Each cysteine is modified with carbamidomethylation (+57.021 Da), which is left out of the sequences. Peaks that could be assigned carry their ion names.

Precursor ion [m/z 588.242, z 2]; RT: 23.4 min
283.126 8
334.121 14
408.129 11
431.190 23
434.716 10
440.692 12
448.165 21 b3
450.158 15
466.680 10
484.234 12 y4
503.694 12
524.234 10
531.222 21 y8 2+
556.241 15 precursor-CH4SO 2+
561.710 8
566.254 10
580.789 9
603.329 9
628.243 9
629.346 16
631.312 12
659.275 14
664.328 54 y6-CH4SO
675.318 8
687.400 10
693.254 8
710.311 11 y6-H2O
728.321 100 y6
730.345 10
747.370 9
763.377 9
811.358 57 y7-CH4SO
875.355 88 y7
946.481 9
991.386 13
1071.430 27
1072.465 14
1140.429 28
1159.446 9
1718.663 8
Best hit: NWM[Oxidation]PM[Oxidation]SYSK
How sure: high
Modified residues: oxidation on M3 and oxidation on M5
Share of listed intensity explained: 50%
Cleavages seen: 4 of 8
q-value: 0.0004

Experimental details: Digest: trypsin. Measured on timsTOF Pro.